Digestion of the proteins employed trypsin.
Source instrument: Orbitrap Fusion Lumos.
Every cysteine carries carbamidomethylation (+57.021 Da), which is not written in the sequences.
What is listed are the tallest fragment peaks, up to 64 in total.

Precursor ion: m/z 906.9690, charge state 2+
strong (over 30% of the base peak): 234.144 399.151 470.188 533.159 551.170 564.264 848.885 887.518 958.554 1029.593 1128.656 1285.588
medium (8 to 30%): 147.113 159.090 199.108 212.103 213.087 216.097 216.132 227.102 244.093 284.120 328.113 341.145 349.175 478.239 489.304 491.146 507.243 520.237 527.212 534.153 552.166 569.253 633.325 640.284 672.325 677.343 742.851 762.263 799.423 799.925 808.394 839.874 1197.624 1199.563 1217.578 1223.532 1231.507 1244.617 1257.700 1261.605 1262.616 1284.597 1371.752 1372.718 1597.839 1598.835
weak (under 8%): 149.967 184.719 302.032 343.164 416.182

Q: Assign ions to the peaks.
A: 147.113 (y1 +K), 489.304 (y4 +TQI), 887.518 (y8), 958.554 (y9 +A), 1029.593 (y10 +A), 1128.656 (y11 +V), 1257.700 (y12 +E), 1371.752 (y13 +N), 1597.839 (y15 +PE), 799.423 (y15 2+), 216.097 (b2 +SQ), 341.145 (internal-PEN), 470.188 (internal-PENE), 569.253 (internal-PENEV), 799.925 (y15 2+ isotope), 1598.835 (y15 isotope)

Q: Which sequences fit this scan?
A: SQPENEVAAPTSLTQIK (0.99)

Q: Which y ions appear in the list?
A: y1, y4, y8, y9, y10, y11, y12, y13 and y15.

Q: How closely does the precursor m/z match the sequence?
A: The error is -1.7 ppm relative to the theoretical m/z of 906.9705.

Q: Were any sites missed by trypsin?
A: Zero.

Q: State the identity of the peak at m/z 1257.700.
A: Ion: y12. m/z: 1257.700. Corresponds to the last 12 residues (EVAAPTSLTQIK), charge 1+.